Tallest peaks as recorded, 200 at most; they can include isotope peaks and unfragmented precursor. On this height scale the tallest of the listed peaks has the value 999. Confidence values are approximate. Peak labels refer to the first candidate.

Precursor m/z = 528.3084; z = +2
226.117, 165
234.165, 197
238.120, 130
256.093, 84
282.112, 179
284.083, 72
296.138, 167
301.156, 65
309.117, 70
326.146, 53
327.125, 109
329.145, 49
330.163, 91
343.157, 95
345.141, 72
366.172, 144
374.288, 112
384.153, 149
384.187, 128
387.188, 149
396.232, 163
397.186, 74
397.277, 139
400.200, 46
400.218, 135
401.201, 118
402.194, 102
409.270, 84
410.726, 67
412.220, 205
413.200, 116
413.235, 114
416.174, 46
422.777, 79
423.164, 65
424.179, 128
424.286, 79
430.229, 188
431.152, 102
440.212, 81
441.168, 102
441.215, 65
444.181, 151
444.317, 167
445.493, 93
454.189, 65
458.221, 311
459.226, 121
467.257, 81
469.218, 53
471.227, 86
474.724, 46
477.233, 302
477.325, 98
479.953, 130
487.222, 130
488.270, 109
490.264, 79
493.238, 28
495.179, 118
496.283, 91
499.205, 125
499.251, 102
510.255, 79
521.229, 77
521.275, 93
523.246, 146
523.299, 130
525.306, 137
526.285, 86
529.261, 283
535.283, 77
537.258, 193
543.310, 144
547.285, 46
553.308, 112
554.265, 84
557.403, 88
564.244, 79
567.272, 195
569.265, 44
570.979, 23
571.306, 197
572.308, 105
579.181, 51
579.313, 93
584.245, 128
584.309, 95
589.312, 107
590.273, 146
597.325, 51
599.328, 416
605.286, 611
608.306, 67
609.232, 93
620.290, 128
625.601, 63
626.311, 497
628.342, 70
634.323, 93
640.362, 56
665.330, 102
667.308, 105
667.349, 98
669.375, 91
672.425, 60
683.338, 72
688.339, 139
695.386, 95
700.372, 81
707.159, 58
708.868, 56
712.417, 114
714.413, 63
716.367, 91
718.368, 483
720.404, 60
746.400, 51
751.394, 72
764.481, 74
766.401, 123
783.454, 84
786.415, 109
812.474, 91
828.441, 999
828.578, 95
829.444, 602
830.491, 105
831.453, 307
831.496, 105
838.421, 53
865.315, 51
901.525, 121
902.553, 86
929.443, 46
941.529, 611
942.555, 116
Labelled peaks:
ion	m/z
y4	444.32
y5 +I	557.40
y6 +D	672.43
y8 +GT	830.49
y9 +A	901.53
b3 +GPA	226.12
b5 +GT	384.19
b6 +D	499.21
b8 +IA	683.34
y8-18	812.47
b5-18	366.17
b8-18	665.33
y8 13C	831.50
Sequence: GPAGTDIALLK
Assignment confidence: 90%
Modifications: none; Explained intensity: 8%; Bonds covered: 6 of 10; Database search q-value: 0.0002; Order not shown by the fragments: G1-P2, G4-T5, L9-K11

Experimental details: Proteolysis: trypsin. The data come from timsTOF Pro.